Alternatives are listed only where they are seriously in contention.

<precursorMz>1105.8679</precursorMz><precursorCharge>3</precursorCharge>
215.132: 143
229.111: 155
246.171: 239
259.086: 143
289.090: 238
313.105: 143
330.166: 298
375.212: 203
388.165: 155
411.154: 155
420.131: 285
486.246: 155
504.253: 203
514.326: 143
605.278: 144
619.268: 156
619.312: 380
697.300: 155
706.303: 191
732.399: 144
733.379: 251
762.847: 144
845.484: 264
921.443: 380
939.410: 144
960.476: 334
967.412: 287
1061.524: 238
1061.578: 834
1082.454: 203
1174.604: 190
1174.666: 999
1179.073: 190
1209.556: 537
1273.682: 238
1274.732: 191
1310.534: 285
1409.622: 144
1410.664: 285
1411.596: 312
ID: ITNDC(cam)PEHLESIDVMC(cam)QVLTDLIDEEVK (0.90)
Calculated mass: 3314.5356 Da
Precursor error: +13.9 ppm
Intensity explained: 15%
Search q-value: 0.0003
Order taken from the database: I1-I12, D13-Q17, D21-D24, E25-K28
Identified fragments:
215.132: 143 ?
229.111: 155 ?
246.171: 239 ?
259.086: 143 ?
289.090: 238 ?
313.105: 143 ?
330.166: 298 ?
375.212: 203 ?
388.165: 155 ?
411.154: 155 ?
420.131: 285 ?
486.246: 155 y4-H2O+
504.253: 203 y4+
514.326: 143 ?
605.278: 144 ?
619.268: 156 ?
619.312: 380 ?
697.300: 155 ?
706.303: 191 ?
732.399: 144 ?
733.379: 251 ?
762.847: 144 ?
845.484: 264 ?
921.443: 380 ?
939.410: 144 ?
960.476: 334 y8+
967.412: 287 ?
1061.524: 238 y9+
1061.578: 834 ?
1082.454: 203 ?
1174.604: 190 y10+
1174.666: 999 ?
1179.073: 190 ?
1209.556: 537 ?
1273.682: 238 y11+
1274.732: 191 ?
1310.534: 285 ?
1409.622: 144 b12+
1410.664: 285 ?
1411.596: 312 ?

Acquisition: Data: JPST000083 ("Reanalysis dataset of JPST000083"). The sample analysed here came from Homo sapiens. Sample details: strain: 414C2 induced pluripotent stem cell line; material: cells. Protein cleavage by trypsin. Which instrument? TripleTOF 5600.